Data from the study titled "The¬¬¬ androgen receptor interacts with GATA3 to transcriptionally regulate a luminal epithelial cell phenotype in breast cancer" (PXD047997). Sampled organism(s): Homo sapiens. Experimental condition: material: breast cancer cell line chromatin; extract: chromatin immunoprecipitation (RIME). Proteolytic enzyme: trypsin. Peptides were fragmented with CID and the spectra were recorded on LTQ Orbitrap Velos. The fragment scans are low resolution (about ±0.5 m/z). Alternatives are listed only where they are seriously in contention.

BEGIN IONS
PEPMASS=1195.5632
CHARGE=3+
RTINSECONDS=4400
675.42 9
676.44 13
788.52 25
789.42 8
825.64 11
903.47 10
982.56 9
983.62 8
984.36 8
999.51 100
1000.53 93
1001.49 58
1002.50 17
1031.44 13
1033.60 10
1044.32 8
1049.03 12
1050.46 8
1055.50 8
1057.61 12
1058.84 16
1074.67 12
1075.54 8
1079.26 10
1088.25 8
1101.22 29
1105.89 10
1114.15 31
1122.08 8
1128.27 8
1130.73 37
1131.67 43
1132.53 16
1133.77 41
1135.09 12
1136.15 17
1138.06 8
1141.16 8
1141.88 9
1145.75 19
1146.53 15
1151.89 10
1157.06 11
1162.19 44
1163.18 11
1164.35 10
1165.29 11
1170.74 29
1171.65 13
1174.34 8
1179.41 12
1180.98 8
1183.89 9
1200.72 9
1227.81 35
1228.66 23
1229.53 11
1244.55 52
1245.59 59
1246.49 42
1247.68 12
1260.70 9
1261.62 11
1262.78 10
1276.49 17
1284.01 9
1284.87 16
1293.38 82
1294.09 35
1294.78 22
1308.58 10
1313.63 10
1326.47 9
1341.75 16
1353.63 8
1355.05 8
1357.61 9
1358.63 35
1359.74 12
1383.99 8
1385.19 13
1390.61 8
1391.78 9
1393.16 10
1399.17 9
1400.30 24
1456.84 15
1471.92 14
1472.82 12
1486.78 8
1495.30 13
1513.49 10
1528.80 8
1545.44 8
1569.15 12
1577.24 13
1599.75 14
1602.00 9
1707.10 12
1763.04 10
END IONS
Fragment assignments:
- y5, 675.42
- y6, 788.52
- y9, 1131.67
- y10, 1245.59
- y11, 1358.63
- y12, 1471.92
- y28³⁺, 1133.77
- b10, 1145.75
- b11, 1260.70
- b18²⁺, 1057.61
- b19²⁺, 1114.15
- b20²⁺, 1170.74
- b21²⁺, 1227.81
- b22²⁺, 1293.38
- b24²⁺, 1399.17
- b27²⁺, 1577.24
- b9-H2O, 999.51
- y7 or b8, 903.47
- y8-H2O or y16-H2O²⁺, 982.56
- y6 iso1, 789.42
- y9 iso1, 1132.53
- y10 iso1, 1246.49
- y11 iso1, 1359.74
- y12 iso1, 1472.82
Ranking:
* ADAQQNKFNKDQQSAFYEILNMPN[+0.9840]LNEEQR	uncertain
* ADAQQNKFNKDQQSAFYEILN[+0.9840]MPNLNEEQR	outside chance
* ADAQQNKFNKDQQSAFYEILNMPNLN[+0.9840]EEQR	outside chance
The fragments leave the site open.